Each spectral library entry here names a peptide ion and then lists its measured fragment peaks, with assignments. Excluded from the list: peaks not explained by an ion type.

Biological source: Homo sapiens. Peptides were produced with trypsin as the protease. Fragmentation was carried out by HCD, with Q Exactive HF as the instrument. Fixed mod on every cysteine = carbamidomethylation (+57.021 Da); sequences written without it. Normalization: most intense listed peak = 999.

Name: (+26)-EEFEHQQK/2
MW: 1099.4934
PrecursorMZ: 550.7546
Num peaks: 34
120.080 330 Imm-F
128.070 561 a1
129.102 668 y1-H2O
130.086 188 y1-NH3
147.112 182 y1
156.065 54 b1
239.114 68 int(EH-CO)
249.098 132 int(EH-H2O)
257.113 999 a2
257.124 54 int(QQ)
257.161 85 y2-H2O
258.145 178 y2-NH3
266.124 230 int(HQ)
267.109 136 int(EH)
275.171 53 y2
277.118 67 int(EF)
285.108 568 b2
377.156 90 int(EHQ-H2O)
385.218 152 y3-H2O
386.202 299 y3-NH3
394.182 86 int(HQQ)
395.166 107 int(EHQ)
403.229 130 y3
414.177 177 int(FEH)
432.175 97 b3
540.287 239 y4
542.236 102 precursor-NH3++
561.218 80 b4
651.320 54 y5-H2O
669.331 115 y5
670.286 88 a5
698.277 84 b5
816.397 191 y6
826.337 56 b6
Reliability: 0.90